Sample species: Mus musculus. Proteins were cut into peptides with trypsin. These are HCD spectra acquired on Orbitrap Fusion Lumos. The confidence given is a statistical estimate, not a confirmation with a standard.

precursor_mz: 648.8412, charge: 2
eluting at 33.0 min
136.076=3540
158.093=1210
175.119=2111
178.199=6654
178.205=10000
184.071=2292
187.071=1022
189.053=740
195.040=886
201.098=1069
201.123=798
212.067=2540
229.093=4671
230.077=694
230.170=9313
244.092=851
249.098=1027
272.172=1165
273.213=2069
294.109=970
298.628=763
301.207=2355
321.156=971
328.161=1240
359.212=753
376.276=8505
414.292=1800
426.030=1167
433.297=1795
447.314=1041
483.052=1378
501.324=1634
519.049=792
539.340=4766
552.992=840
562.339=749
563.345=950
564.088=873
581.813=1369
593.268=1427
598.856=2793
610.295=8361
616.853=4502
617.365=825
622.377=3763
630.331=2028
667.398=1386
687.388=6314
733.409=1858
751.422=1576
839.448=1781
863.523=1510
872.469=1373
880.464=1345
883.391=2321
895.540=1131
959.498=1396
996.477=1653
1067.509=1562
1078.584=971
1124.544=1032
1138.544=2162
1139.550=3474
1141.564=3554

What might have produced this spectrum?
(+229.16)-ALSADQGSYR, probability 0.99

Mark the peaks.
y(1) +R = 175.12 | y(5) = 610.30 | y(8) +SAD = 883.39 | y(9) +L = 996.48 | b(1) +(+229.16)-A = 301.21 | b(2) +L = 414.29 | b(3) +S = 501.32 | b(5) +AD = 687.39 | b(7) +QG = 872.47 | b(8) +S = 959.50 | y(1)-17 = 158.09 | y(2)-17 = 321.16 | y(5)-17 = 593.27 | a(1) = 273.21 | imm(Y) = 136.08 | whole tag = 230.17

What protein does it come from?
Prostaglandin F2 receptor negative regulator (Ptgfrn, Q9WV91), residues 237 to 246.

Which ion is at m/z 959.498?
Identity of m/z 959.498: b(8) - the first 8 residues (ALSADQGS), charge 1+.

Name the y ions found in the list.
y1, y5, y8 and y9.